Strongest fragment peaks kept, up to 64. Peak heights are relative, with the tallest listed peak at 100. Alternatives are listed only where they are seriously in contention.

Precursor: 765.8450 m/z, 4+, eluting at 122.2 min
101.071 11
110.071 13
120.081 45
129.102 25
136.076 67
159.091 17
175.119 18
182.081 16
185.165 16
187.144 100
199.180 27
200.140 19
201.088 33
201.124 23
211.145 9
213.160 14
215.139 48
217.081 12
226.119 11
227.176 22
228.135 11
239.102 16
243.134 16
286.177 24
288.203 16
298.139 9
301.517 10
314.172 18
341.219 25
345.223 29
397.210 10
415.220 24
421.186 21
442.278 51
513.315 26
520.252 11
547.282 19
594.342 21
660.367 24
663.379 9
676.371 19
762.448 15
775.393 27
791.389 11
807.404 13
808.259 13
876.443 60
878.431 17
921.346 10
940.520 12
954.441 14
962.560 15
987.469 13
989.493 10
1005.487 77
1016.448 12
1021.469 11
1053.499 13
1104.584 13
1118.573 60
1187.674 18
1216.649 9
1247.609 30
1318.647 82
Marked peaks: 175.119 (y1 +R), 345.223 (y3 +LG), 442.278 (y4 +P), 513.315 (y5 +A), 676.371 (y6 +Y), 878.431 (y8 +SD), 808.259 (b8), 921.346 (b9 +L), 120.081 (immonium F), 136.076 (immonium Y)
Peptide: SGDAC(+57.02)MADLVPSKPM(+15.99)C(+57.02)VEAFSDYAPLGR
Est. probability: 90%
Modified residues: carbamidomethylation on C5, oxidation on M15 and carbamidomethylation on C16
Elemental formula: C129H202N34O44S4
Theoretical neutral mass: 3059.3497 Da
Matched intensity: 20%
Cleavages seen: 8 of 27
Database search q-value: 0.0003
Measured neutral mass: 3059.351 Da

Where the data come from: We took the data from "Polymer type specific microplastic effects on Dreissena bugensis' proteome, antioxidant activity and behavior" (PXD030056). The sample material stems from Dreissena rostriformis bugensis. Sample details: material: digestive gland. Cleaved with trypsin. Acquisition instrument: Q Exactive HF-X.